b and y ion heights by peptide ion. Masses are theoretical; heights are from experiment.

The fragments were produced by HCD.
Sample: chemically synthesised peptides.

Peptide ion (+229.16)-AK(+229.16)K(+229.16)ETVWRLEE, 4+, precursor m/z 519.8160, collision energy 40
ion 148.060: 3508 <y1>
ion 277.103: 351 <y2>
ion 301.207: 1228 <b1>
ion 329.736: 1053 <b2^2+>
ion 339.246: 702 <b3^3+>
ion 382.260: 3156 <b4^3+>
ion 390.187: 526 <y3>
ion 415.943: 5439 <b5^3+>
ion 448.965: 9999 <b6^3+>
ion 510.992: 6313 <b7^3+>
ion 546.288: 526 <y4>
ion 572.886: 877 <b4^2+>
ion 592.685: 1930 <y10^3+>
ion 623.410: 1404 <b5^2+>
ion 672.945: 1578 <b6^2+>
ion 709.896: 1404 <y9^2+>
ion 732.367: 2983 <y5>
ion 765.984: 1578 <b7^2+>
ion 831.436: 1053 <y6>
ion 932.484: 2280 <y7>
ion 1061.526: 1228 <y8>

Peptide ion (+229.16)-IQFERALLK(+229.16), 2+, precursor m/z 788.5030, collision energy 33
ion 343.254: 6401 <b1>
ion 376.276: 9999 <y1>
ion 415.295: 2700 <y5^2+>
ion 471.313: 3000 <b2>
ion 489.360: 3100 <y2>
ion 544.327: 800 <b7^2+>
ion 553.350: 800 <y7^2+>
ion 600.869: 2300 <b8^2+>
ion 602.444: 2099 <y3>
ion 617.379: 1500 <y8^2+>
ion 618.381: 800 <b3>
ion 673.481: 3401 <y4>
ion 747.424: 4199 <b4>
ion 829.582: 3501 <y5>
ion 903.525: 1600 <b5>
ion 1087.646: 900 <b7>
ion 1105.693: 1500 <y7>
ion 1200.730: 3300 <b8>
ion 1233.752: 3601 <y8>

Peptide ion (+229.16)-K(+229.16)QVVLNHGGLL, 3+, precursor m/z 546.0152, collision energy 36
ion 132.102: 100 <y1>
ion 245.186: 300 <y2>
ion 294.218: 200 <b1^2+>
ion 358.247: 500 <b2^2+>
ion 407.781: 800 <b3^2+>
ion 457.315: 1400 <b4^2+>
ion 496.288: 300 <y5>
ion 513.857: 2600 <b5^2+>
ion 525.309: 100 <y10^2+>
ion 570.879: 9999 <b6^2+>
ion 639.408: 700 <b7^2+>
ion 667.919: 300 <b8^2+>
ion 696.430: 300 <b9^2+>
ion 913.624: 200 <b4>
ion 1140.750: 300 <b6>

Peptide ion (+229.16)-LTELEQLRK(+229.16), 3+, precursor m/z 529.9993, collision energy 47
ion 266.692: 200 <y2^2+>
ion 323.234: 300 <y3^2+>
ion 343.254: 3401 <b1>
ion 376.276: 7001 <y1>
ion 387.263: 1300 <y4^2+>
ion 444.302: 3100 <b2>
ion 508.327: 900 <y6^2+>
ion 532.377: 300 <y2>
ion 573.345: 9999 <b3>
ion 606.861: 200 <b8^2+>
ion 623.372: 1100 <y8^2+>
ion 686.429: 3501 <b4>
ion 773.519: 300 <y4>
ion 815.471: 2099 <b5>
ion 902.562: 600 <y5>
ion 943.530: 800 <b6>
ion 1015.646: 400 <y6>
ion 1245.736: 400 <y8>

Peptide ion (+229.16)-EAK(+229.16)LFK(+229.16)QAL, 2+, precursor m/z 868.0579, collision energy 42
ion 359.213: 6000 <b1>
ion 430.250: 2900 <b2>
ion 450.800: 700 <b4^2+>
ion 524.334: 1000 <b5^2+>
ion 688.456: 4199 <y4>
ion 688.955: 3501 <y8^2+>
ion 702.963: 3601 <b6^2+>
ion 766.992: 4199 <b7^2+>
ion 787.508: 9999 <b3>
ion 802.511: 1300 <b8^2+>
ion 835.524: 3798 <y5>
ion 900.592: 5000 <b4>
ion 948.608: 2099 <y6>
ion 1047.660: 3300 <b5>

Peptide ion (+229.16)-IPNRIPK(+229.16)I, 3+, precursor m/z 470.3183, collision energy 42
ion 132.102: 200 <y1>
ion 293.710: 400 <y3^2+>
ion 343.254: 9999 <b1>
ion 355.729: 3798 <b4^2+>
ion 412.271: 300 <b5^2+>
ion 440.307: 200 <b2>
ion 485.324: 200 <y6^2+>
ion 489.360: 1700 <y2>
ion 533.850: 4099 <y7^2+>
ion 554.350: 1100 <b3>
ion 586.413: 8300 <y3>
ion 699.497: 1000 <y4>
ion 710.451: 200 <b4>
ion 1066.693: 300 <y7>